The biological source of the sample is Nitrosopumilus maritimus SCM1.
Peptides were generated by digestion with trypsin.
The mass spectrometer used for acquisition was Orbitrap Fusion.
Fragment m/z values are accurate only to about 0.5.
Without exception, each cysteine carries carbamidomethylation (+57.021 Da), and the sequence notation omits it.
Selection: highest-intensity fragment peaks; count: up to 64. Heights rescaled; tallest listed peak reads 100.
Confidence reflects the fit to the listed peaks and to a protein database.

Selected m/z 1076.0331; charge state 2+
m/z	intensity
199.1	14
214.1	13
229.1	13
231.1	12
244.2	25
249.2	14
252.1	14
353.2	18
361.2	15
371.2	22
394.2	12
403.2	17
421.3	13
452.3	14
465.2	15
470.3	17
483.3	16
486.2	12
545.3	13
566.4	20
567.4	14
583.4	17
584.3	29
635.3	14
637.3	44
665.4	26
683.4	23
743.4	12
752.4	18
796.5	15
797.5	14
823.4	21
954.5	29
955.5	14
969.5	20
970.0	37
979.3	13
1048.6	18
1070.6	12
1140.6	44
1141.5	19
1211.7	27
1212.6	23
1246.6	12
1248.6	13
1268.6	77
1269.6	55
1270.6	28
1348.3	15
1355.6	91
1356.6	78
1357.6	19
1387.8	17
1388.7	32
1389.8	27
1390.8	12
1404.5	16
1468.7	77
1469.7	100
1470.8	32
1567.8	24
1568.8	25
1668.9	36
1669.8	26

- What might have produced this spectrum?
  VNPTATVLSGAWMADYLGER (99%)

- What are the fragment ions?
  - 214.1: b2+
- 361.2: y3+
- 394.2: b4-H2O+
- 465.2: b5-H2O+
- 483.3: b5+
- 566.4: b6-H2O+
- 584.3: b6+
- 637.3: y5+
- 665.4: b7-H2O+
- 683.4: b7+
- 752.4: y6+
- 796.5: b8+
- 823.4: y7+
- 954.5: y8+
- 955.5: y8+ isotope
- 970.0: y18++
- 1140.6: y9+
- 1141.5: y9+ isotope
- 1211.7: y10+
- 1212.6: y10+ isotope
- 1268.6: y11+
- 1269.6: y11+ isotope
- 1355.6: y12+
- 1356.6: y12+ isotope
- 1468.7: y13+
- 1567.8: y14+
- 1568.8: y14+ isotope
- 1668.9: y15+
- 1669.8: y15+ isotope

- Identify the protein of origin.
  Isocitrate dehydrogenase (NAD(+)) (Nmar_1379, A9A2N6), residues 277 to 296.

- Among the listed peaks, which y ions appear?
  y3, y5, y6, y7, y8, y9, y10, y11, y12, y13, y14, y15 and y18.

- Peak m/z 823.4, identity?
  The ion observed at m/z 823.4 is y7+. It represents the last 7 residues (ADYLGER), charge 1+.